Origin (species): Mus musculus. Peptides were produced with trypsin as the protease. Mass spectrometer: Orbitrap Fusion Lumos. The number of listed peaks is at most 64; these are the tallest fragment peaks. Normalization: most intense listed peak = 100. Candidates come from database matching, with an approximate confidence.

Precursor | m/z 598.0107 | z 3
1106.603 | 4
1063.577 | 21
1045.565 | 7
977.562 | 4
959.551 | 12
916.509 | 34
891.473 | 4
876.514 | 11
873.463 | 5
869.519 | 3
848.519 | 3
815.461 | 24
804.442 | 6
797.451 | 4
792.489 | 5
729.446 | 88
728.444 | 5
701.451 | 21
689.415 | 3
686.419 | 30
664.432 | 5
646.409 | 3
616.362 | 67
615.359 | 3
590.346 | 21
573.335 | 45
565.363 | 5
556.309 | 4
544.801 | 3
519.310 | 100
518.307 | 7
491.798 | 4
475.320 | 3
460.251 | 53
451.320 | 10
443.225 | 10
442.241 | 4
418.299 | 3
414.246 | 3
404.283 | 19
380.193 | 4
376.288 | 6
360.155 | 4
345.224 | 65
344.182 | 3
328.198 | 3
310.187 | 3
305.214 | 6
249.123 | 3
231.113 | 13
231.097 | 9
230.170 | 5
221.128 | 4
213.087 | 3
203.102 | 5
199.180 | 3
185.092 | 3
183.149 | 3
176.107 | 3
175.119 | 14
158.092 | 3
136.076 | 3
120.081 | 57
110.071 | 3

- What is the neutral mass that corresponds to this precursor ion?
  It is 1791.010 Da, since (m/z − 1.00728) × 3 gives that value.

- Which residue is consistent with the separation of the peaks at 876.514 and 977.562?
  The gap comes to 101.048. The residue that fits is threonine (T), residue mass 101.048.

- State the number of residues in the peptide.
  Length: 13 residues.

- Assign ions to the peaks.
  imm F (120.081) | y1-NH3 (158.092) | y1 (175.119) | DP-CO internal (185.092) | TE-CO internal (203.102) | DP internal (213.087) | FT-CO internal (221.128) | TE internal (231.097) | FT-H2O internal (231.113) | FT internal (249.123) | intact tag (305.214) | y3-NH3 (328.198) | TEL internal (344.182) | y3 (345.224) | a1 (376.288) | b1 (404.283) | y4-H2O (442.241) | y4-NH3 (443.225) | y4 (460.251) | b2 (519.310) | y5-NH3 (556.309) | y5 (573.335) | b3 (616.362) | y6 (686.419) | a4 (701.451) | b4 (729.446) | y7-H2O (797.451) | y7 (815.461) | a5 (848.519) | b5 (876.514) | y8 (916.509) | b6-H2O (959.551) | b6 (977.562) | y9-H2O (1045.565) | y9 (1063.577) | b7 (1106.603)

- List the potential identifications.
  [TMTpro]-VDPLFTELLN[Deamidated]GIR
ID confidence: 0.99
Close rivals: none in contention